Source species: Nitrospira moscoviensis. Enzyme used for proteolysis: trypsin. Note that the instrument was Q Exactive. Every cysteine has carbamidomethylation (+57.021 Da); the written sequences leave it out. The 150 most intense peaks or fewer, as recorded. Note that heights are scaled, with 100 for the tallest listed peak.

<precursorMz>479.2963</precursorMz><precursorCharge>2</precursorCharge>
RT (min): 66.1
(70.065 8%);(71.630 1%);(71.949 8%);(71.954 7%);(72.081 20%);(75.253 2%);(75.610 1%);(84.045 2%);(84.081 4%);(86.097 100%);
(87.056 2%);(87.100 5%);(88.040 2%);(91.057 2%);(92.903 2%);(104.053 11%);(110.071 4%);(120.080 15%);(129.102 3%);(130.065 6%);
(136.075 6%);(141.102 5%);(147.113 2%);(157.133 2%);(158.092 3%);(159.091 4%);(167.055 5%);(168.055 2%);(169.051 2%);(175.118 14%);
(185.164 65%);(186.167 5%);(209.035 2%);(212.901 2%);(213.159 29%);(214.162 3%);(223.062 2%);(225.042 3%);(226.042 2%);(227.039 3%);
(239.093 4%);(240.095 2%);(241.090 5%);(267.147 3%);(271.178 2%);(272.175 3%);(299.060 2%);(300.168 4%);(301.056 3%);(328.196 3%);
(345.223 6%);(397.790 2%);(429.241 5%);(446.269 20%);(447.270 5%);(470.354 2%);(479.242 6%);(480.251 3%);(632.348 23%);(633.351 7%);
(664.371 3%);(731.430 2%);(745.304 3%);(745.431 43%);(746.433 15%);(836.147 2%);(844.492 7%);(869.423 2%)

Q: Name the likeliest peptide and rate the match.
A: IVLWTGLR
Conf.: 0.99
Not ruled out: none found

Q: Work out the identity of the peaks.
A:
| m/z | ion |
|---|---|
| 86.097 | imm L/I |
| 185.164 | a_2 |
| 745.431 | y_6 |
| 213.159 | b_2 |
| 632.348 | y_5 |
| 446.269 | y_4 |
| 72.081 | imm V |
| 746.433 | y_6 M+1 |
| 175.118 | y_1 |
| 633.351 | y_5 M+1 |
| 844.492 | y_7 |
| 345.223 | y_3 |
| 87.100 | imm L/I M+1 |
| 186.167 | a_2 M+1 |
| 429.241 | y_4-NH3 |
| 447.270 | y_4 M+1 |
| 159.091 | imm W |
| 300.168 | LW internal |
| 272.175 | LW-CO internal |
| 158.092 | y_1-NH3 |
| 328.196 | y_3-NH3 |
| 214.162 | b_2 M+1 |
| 271.178 | y_2-NH3 |

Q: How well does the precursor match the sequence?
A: Calculation gives m/z 479.2976, hence an error of -2.8 ppm.

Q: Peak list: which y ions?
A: y1, y3, y4, y5, y6 and y7.

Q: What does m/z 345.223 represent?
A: The ion observed at m/z 345.223 is y_3. It represents the last 3 residues (GLR), charge 1+.